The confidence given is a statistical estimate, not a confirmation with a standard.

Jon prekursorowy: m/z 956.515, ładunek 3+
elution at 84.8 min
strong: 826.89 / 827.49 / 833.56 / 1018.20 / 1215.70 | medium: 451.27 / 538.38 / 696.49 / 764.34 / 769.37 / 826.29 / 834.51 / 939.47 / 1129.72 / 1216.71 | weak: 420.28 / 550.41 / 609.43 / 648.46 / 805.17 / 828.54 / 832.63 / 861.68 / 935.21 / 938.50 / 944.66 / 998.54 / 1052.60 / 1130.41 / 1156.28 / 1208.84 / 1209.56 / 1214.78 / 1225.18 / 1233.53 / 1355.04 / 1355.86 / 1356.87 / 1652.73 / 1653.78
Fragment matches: 451.27 -> y1, 550.41 -> y2, 833.56 -> y5, 1215.70 -> y9, 1052.60 -> y16++, 420.28 -> b1, 764.34 -> b4, 648.46 -> b8++, 769.37 -> b10++, 1652.73 -> b11, 826.89 -> b11++, 1018.20 -> b15++, 1209.56 -> b19++, 834.51 -> y5 iso1, 1216.71 -> y9 iso1, 1653.78 -> b11 iso1
Call: [+304.2071]-DTQDFIRDLEDPGIDPSVVK[+304.2071] (good)
Monoisotopic mass: 2866.5209 Da
Cleavages seen: 8 of 19
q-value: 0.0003
Measured neutral mass: 2866.523 Da
Residues whose order the peaks leave open: T2-D4, F5-D8, L9-E10, P12-D15, P16-V18

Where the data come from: Sample organism: Homo sapiens. The study used BioID proximity labelling to identify proteins near the receptor tyrosine kinase ALK in neuroblastoma cells. Cells expressing inducible ALK-BirA* fusions were stimulated with ALKAL ligands with or without the ALK inhibitor lorlatinib. Biotinylated proteins were pulled down and quantified by TMT multiplexing. Conditions of this sample: strain: neuroblastoma cell line expressing inducible ALK-BirA*; material: cells; extract: streptavidin pull-down of biotinylated proteins. Proteolytic enzyme: trypsin. Recorded with CID fragmentation (instrument: Orbitrap Fusion Lumos). Expect fragment mass errors of up to 0.5 m/z.